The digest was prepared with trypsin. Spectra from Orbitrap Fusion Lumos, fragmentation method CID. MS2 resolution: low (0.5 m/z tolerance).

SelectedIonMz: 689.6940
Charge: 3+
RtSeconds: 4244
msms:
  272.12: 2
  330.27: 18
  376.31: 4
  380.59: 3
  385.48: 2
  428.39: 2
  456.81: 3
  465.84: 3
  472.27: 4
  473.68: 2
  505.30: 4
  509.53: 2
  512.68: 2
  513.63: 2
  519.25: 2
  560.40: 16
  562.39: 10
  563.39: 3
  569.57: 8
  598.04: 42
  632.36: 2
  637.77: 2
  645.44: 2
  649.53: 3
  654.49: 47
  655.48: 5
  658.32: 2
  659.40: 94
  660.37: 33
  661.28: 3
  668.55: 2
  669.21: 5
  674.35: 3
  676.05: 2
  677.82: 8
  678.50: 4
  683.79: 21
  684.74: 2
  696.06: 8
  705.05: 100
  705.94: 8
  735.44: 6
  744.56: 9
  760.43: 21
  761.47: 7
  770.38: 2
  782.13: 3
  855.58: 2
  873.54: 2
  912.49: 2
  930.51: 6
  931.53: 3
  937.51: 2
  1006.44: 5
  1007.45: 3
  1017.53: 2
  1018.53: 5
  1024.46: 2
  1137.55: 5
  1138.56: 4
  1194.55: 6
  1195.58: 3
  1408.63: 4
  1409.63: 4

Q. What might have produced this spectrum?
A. (+229.16)-GMTSESDSIGLTPGEK(+229.16), probability 99%

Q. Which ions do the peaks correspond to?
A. {"y1 +K(+229.16)": 376.31, "y2 +E": 505.30, "y3 +G": 562.39, "y4 +P": 659.40, "y4^2": 330.27, "y5 +T": 760.43, "y6 +L": 873.54, "y7 +G": 930.51, "y7^2": 465.84, "b3 +(+229.16)-GMT": 519.25, "b5 +SE": 735.44, "b7 +SD": 937.51, "b8 +S": 1024.46, "b8^2": 512.68, "b9 +I": 1137.55, "b10 +G": 1194.55, "b10^2": 598.04, "b11^2 +L": 654.49, "b12 +T": 1408.63, "b12^2": 705.05, "y6-H2O": 855.58, "y7-H2O": 912.49, "b8-H2O": 1006.44, "b9-H2O^2": 560.40, "b12-H2O^2": 696.06, "b13-H2O^2": 744.56, "p-H2O^3": 683.79, "y3 isotope": 563.39, "y4 isotope": 660.37, "y5 isotope": 761.47, "y7 isotope": 931.53, "b8-H2O isotope": 1007.45, "b9 isotope": 1138.56, "b10 isotope": 1195.58, "b12 isotope": 1409.63}

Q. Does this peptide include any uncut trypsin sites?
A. There are none.

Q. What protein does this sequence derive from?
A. DNA mismatch repair protein Msh6 (MSH6, P52701), residues 661 to 676.